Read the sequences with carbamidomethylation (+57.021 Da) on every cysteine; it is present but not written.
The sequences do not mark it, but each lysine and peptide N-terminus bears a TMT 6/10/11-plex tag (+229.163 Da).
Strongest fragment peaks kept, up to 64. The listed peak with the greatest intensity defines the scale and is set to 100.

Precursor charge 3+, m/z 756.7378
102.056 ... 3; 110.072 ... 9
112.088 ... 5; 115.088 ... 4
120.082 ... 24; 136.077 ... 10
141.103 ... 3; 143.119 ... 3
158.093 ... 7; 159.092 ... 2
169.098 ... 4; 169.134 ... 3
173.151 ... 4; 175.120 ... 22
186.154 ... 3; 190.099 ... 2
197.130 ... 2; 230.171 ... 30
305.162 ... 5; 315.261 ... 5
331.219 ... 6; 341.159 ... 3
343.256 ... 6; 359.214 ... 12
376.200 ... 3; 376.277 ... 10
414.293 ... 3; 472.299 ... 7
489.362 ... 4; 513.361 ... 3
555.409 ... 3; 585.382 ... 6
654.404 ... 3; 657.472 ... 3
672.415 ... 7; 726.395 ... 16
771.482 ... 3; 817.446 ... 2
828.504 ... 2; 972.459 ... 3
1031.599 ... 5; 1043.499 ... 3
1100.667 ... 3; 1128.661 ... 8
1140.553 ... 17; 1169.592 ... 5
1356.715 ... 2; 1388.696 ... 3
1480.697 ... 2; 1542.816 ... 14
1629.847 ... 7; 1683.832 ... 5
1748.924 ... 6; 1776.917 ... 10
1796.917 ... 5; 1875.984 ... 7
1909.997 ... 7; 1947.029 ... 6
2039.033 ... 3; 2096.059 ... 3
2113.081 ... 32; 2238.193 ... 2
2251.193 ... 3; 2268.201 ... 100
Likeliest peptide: EILSVGGSRPAMDSFVAFR - very strong, 99%
Elemental formula: C98[13C]4H163N26[15N]O29S
Theoretical neutral mass: 2267.1935 Da
Explained intensity: 72%
Taxon: Cupriavidus necator
Residues the ladder does not order: G7-R9, M12-D13
Annotated peaks:
y(1)	175.120
y(6)	726.395
y(8)	972.459
y(9)	1043.499
y(10)	1140.553
y(16)	1683.832
y(17)	1796.917
y(18)	1909.997
b(1)	359.214
b(2)	472.299
b(3)	585.382
b(4)	672.415
b(5)	771.482
b(6)	828.504
b(9)	1128.661
b(13)	1542.816
b(14)	1629.847
b(15)	1776.917
b(16)	1875.984
b(17)	1947.029
y(1)-NH3	158.093
y(2)-NH3	305.162
y(3)-NH3	376.200
y(14)-NH3	1480.697
b(4)-H2O	654.404
a(1)	331.219
a(9)	1100.667
a(15)	1748.924
precursor	2268.201
internal PA-CO	141.103
internal PA	169.098
imm E	102.056
imm R-NH3	112.088
imm F	120.082
whole tag	230.171

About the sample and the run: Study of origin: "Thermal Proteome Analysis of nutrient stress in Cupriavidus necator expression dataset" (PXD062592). Species sampled: Cupriavidus necator H16. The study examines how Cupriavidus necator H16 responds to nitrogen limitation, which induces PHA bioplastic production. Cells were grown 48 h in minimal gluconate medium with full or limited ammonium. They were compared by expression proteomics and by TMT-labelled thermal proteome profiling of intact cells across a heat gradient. Conditions of this sample: strain: H16; material: cells. For digestion, trypsin was used. The instrument used was Q Exactive. Note that fragments of known charge are reported as if singly charged.